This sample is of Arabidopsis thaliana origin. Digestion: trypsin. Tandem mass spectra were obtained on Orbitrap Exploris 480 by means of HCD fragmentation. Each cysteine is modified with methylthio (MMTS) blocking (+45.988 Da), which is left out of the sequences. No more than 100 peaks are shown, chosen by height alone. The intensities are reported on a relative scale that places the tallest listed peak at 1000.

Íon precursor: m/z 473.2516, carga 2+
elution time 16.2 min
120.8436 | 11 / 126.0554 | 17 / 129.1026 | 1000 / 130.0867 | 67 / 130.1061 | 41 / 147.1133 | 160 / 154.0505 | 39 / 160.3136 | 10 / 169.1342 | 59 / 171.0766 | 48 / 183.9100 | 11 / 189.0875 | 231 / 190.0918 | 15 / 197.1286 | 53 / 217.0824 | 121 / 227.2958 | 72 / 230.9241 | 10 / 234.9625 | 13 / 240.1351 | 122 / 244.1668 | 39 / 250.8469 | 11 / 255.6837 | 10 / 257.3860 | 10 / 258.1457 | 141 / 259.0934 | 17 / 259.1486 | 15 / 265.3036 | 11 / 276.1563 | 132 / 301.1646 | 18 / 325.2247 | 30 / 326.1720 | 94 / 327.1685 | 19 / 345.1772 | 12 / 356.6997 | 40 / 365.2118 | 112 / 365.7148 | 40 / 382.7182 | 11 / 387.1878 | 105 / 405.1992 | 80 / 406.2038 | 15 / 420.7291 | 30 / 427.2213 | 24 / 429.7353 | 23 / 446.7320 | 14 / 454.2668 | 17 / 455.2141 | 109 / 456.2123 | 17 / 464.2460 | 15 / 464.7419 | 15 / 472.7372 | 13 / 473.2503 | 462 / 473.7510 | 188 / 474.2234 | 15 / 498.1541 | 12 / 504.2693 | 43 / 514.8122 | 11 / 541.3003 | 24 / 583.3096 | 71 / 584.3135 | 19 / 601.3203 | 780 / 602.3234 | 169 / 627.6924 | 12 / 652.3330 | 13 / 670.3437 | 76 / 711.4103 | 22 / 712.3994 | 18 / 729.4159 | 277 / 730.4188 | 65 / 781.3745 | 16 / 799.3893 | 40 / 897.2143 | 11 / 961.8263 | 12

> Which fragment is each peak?
y(1) = 147.11, y(2) = 276.16, y(3) = 405.20, y(4) = 504.27, y(5) = 601.32, y(5)^2+ = 301.16, y(6) = 729.42, y(6)^2+ = 365.21, y(7)^2+ = 429.74, b(2) = 217.08, b(3) = 345.18, b(5) = 541.30, b(6) = 670.34, b(7) = 799.39, y(1)-18 = 129.10, y(1)-17 = 130.09, y(2)-18 = 258.15, y(3)-18 = 387.19, y(5)-18 = 583.31, y(6)-18 = 711.41, y(6)-17^2+ = 356.70, y(7)-18^2+ = 420.73, b(3)-18 = 327.17, b(6)-18 = 652.33, b(7)-18 = 781.37, a(2) = 189.09, precursor-18^2+ = 464.25, precursor^2+ = 473.25, int(PV-28) = 169.13, int(PV) = 197.13, int(EE) = 259.09, int(KPV) = 325.22, int(PVE) = 326.17, int(EKPV) = 454.27, int(PVEE) = 455.21, y(1)-18 M+1 = 130.11, a(2) M+1 = 190.09, y(2)-18 M+1 = 259.15, y(6)^2+ M+1 = 365.71, y(3) M+1 = 406.20, precursor^2+ M+1 = 473.75, y(5)-18 M+1 = 584.31, y(5) M+1 = 602.32, y(6) M+1 = 730.42

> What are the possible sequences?
SEKPVEEK (0.90)

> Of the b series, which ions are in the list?
b2, b3, b5, b6 and b7.

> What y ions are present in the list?
y1, y2, y3, y4, y5, y6 and y7.

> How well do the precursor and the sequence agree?
The error is +7.6 ppm relative to the theoretical m/z of 473.2480.